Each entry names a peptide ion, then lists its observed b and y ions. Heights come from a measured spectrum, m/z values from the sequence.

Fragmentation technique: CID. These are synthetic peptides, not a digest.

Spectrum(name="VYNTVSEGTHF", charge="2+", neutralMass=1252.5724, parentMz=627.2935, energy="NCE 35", ions={263.139: (12, "b2"), 303.145: (5, "y2"), 339.148: (1, "y6++"), 377.182: (7, "b3"), 404.193: (5, "y3"), 439.206: (1, "y8++"), 461.214: (21, "y4"), 478.230: (17, "b4"), 496.228: (8, "y9++"), 544.754: (46, "b10++"), 577.298: (43, "b5"), 590.257: (26, "y5"), 664.330: (5, "b6"), 677.289: (100, "y6"), 776.357: (31, "y7"), 793.373: (4, "b7"), 850.394: (1, "b8"), 877.405: (16, "y8"), 951.442: (1, "b9"), 991.448: (42, "y9"), 1088.501: (3, "b10"), 1154.511: (1, "y10")})

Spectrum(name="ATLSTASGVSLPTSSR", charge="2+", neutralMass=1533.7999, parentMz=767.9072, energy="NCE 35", ions={262.151: (1, "y2"), 286.176: (1, "b3"), 349.183: (3, "y3"), 373.208: (2, "b4"), 450.231: (2, "y4"), 452.248: (1, "y9++"), 474.256: (2, "b5"), 531.283: (1, "y11++"), 545.293: (4, "b6"), 547.283: (100, "y5"), 625.323: (4, "y13++"), 632.325: (4, "b7"), 660.367: (31, "y6"), 681.865: (12, "y14++"), 689.346: (3, "b8"), 732.389: (2, "y15++"), 747.400: (69, "y7"), 788.415: (13, "b9"), 846.468: (12, "y8"), 875.447: (13, "b10"), 903.489: (24, "y9"), 988.531: (14, "b11"), 990.521: (35, "y10"), 1061.559: (14, "y11"), 1085.584: (1, "b12"), 1162.606: (7, "y12"), 1186.631: (2, "b13"), 1249.638: (4, "y13"), 1273.663: (1, "b14"), 1360.695: (2, "b15"), 1362.722: (1, "y14")})

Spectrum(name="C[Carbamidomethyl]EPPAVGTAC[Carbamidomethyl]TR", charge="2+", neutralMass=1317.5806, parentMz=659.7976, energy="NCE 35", ions={276.167: (1, "y2"), 290.081: (4, "b2"), 333.155: (1, "y6++"), 382.690: (1, "y7++"), 387.133: (1, "b3"), 418.208: (1, "y8++"), 436.197: (1, "y3"), 466.735: (1, "y9++"), 484.186: (1, "b4"), 507.234: (1, "y4"), 515.261: (100, "y10++"), 555.223: (2, "b5"), 608.282: (1, "y5"), 654.292: (1, "b6"), 665.304: (3, "y6"), 711.313: (1, "b7"), 764.372: (3, "y7"), 812.361: (1, "b8"), 835.409: (1, "y8"), 883.398: (1, "b9"), 932.462: (3, "y9"), 1029.515: (15, "y10"), 1043.428: (1, "b10"), 1144.476: (1, "b11")})

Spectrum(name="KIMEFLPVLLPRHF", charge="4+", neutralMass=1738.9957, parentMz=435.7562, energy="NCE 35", ions={152.076: (1, "y2++"), 153.754: (1, "y3+++"), 166.086: (1, "y1"), 186.105: (1, "y4+++"), 187.117: (1, "b3++"), 230.127: (1, "y3++"), 242.186: (1, "b2"), 251.638: (1, "b4++"), 294.517: (1, "y7+++"), 303.145: (1, "y2"), 325.173: (1, "b5++"), 326.868: (50, "y8+++"), 335.195: (1, "y5++"), 364.562: (3, "y9+++"), 373.227: (2, "b3"), 381.715: (28, "b6++"), 391.737: (1, "y6++"), 413.585: (1, "y10+++"), 441.271: (1, "y7++"), 456.599: (1, "y11+++"), 459.246: (1, "y3"), 479.775: (1, "b8++"), 479.960: (1, "b12+++"), 489.798: (100, "y8++"), 500.279: (1, "y12+++"), 502.269: (2, "b4"), 525.646: (1, "b13+++"), 536.317: (1, "b9++"), 537.974: (1, "y13+++"), 546.340: (2, "y9++"), 556.299: (1, "y4"), 619.874: (1, "y10++"), 641.386: (1, "b11++"), 649.338: (34, "b5"), 669.383: (1, "y5"), 684.395: (1, "y11++"), 762.422: (8, "b6"), 782.467: (1, "y6"), 881.536: (1, "y7"), 978.588: (1, "y8"), 1071.627: (1, "b9")})

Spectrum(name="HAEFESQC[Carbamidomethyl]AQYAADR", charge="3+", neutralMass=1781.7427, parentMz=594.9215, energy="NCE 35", ions={175.119: (6, "y1"), 181.095: (1, "y3++"), 209.103: (1, "b2"), 243.111: (1, "b4++"), 290.146: (13, "y2"), 298.145: (5, "y5++"), 307.632: (3, "b5++"), 338.146: (2, "b3"), 351.148: (5, "b6++"), 361.183: (33, "y3"), 362.175: (10, "y6++"), 397.693: (7, "y7++"), 415.177: (9, "b7++"), 432.220: (58, "y4"), 477.709: (18, "y8++"), 485.214: (48, "b4"), 495.193: (52, "b8++"), 530.711: (35, "b9++"), 541.738: (10, "y9++"), 595.283: (1, "y5"), 614.257: (26, "b5"), 649.775: (1, "y11++"), 676.272: (100, "b11++"), 701.289: (8, "b6"), 711.791: (56, "b12++"), 723.309: (43, "y12++"), 723.342: (43, "y6"), 747.309: (29, "b13++"), 794.379: (29, "y7"), 823.349: (1, "y14++"), 829.348: (21, "b7"), 954.410: (21, "y8"), 989.378: (10, "b8"), 1060.415: (7, "b9"), 1082.468: (1, "y9"), 1169.500: (1, "y10"), 1188.474: (5, "b10"), 1351.537: (1, "b11")})

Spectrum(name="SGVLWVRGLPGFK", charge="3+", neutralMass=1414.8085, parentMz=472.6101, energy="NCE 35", ions={145.061: (2, "b2"), 147.113: (1, "y1"), 176.105: (1, "y3++"), 224.631: (1, "y4++"), 244.129: (21, "b3"), 281.173: (1, "y5++"), 351.203: (1, "y3"), 357.213: (7, "b4"), 387.735: (5, "y7++"), 399.735: (4, "b7++"), 428.245: (1, "b8++"), 437.269: (14, "y8++"), 448.255: (11, "y4"), 484.787: (3, "b9++"), 530.309: (40, "y9++"), 533.314: (1, "b10++"), 543.293: (2, "b5"), 561.340: (1, "y5"), 586.851: (100, "y10++"), 618.361: (4, "y6"), 635.359: (1, "b12++"), 636.385: (56, "y11++"), 642.361: (1, "b6"), 664.896: (18, "y12++"), 774.462: (1, "y7"), 798.462: (1, "b7"), 855.484: (1, "b8"), 873.531: (1, "y8"), 968.568: (1, "b9")})

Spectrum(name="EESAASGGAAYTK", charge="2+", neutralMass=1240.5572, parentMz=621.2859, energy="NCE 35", ions={248.160: (12, "y2"), 259.092: (5, "b2"), 346.124: (2, "b3"), 377.690: (1, "y8++"), 411.224: (18, "y3"), 413.209: (1, "y9++"), 417.162: (2, "b4"), 448.727: (1, "y10++"), 482.261: (15, "y4"), 488.199: (8, "b5"), 492.243: (6, "y11++"), 553.298: (5, "y5"), 556.765: (1, "y12++"), 575.231: (7, "b6"), 610.320: (15, "y6"), 632.252: (1, "b7"), 667.341: (61, "y7"), 689.274: (1, "b8"), 754.373: (100, "y8"), 760.311: (2, "b9"), 825.410: (46, "y9"), 831.348: (4, "b10"), 896.447: (8, "y10"), 983.479: (22, "y11"), 994.411: (5, "b11"), 1095.459: (2, "b12"), 1112.522: (1, "y12")})

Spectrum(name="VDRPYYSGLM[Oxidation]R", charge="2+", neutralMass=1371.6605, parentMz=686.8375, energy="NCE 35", ions={290.150: (1, "y5++"), 316.164: (1, "b5++"), 322.154: (1, "y2"), 371.204: (17, "b3"), 435.238: (1, "y3"), 441.211: (3, "b7++"), 453.213: (1, "y7++"), 468.257: (1, "b4"), 469.722: (2, "b8++"), 492.260: (2, "y4"), 501.739: (1, "y8++"), 526.264: (1, "b9++"), 579.790: (100, "y9++"), 631.320: (2, "b5"), 637.303: (2, "y10++"), 742.355: (2, "y6"), 794.383: (2, "b6"), 881.415: (2, "b7"), 905.419: (1, "y7"), 938.437: (16, "b8"), 1002.471: (24, "y8"), 1051.521: (4, "b9"), 1198.556: (4, "b10"), 1273.599: (1, "y10")})

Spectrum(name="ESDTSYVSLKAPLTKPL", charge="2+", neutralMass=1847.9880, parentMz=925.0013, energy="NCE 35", ions={332.109: (1, "b3"), 357.250: (12, "y3"), 433.157: (5, "b4"), 434.287: (1, "y8++"), 458.297: (8, "y4"), 520.189: (5, "b5"), 534.345: (3, "y10++"), 571.381: (4, "y5"), 583.879: (2, "y11++"), 591.288: (2, "b11++"), 665.411: (27, "y12++"), 668.434: (65, "y6"), 683.252: (12, "b6"), 696.356: (2, "b13++"), 708.927: (8, "y13++"), 739.471: (49, "y7"), 759.451: (50, "y14++"), 782.320: (27, "b7"), 810.928: (32, "b15++"), 816.964: (9, "y15++"), 859.454: (30, "b16++"), 860.480: (18, "y16++"), 867.566: (50, "y8"), 869.352: (10, "b8"), 980.650: (19, "y9"), 982.436: (23, "b9"), 1067.682: (84, "y10"), 1110.531: (15, "b10"), 1166.751: (40, "y11"), 1181.568: (100, "b11"), 1278.621: (3, "b12"), 1329.814: (15, "y12"), 1391.705: (42, "b13"), 1416.846: (5, "y13"), 1492.753: (47, "b14"), 1517.894: (1, "y14"), 1620.848: (78, "b15"), 1632.921: (1, "y15"), 1719.953: (1, "y16")})